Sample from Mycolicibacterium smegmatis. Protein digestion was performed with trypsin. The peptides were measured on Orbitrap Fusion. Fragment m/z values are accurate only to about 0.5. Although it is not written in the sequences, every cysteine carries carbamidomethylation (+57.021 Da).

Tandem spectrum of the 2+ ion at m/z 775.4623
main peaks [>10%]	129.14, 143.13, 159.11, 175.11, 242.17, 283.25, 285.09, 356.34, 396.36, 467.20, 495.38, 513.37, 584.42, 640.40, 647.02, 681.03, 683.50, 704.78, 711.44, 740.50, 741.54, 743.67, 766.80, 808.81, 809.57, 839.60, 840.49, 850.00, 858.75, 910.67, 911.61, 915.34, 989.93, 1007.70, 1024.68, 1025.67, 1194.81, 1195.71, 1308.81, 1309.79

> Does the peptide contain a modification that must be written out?
Modifications to report: none.

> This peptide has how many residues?
Peptide length = 16 residues.

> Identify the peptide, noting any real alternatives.
LKNGLNAVGVAPIAGR, probability 0.99

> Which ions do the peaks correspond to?
740.50 (y8), 1024.68 (y11), 839.60 (y9), 766.80 (precursor-H2O^2), 513.37 (y5), 741.54 (y8 13C), 1025.67 (y11 13C), 1308.81 (y14), 910.67 (y10), 584.42 (y6), 242.17 (b2), 175.11 (y1), 1309.79 (y14 13C), 683.50 (y7), 356.34 (b3), 396.36 (b4-NH3), 495.38 (y5-H2O), 840.49 (y9 13C), 1194.81 (y13), 711.44 (b7), 1007.70 (y11-NH3), 911.61 (y10 13C), 640.40 (b6), 1195.71 (y13 13C)

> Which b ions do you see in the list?
b2, b3, b6 and b7.

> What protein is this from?
assimilatory sulfite reductase (ferredoxin) (MSMEI_4414, I7FQ98), residues 352 to 367.

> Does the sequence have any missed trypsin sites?
1, namely after K2.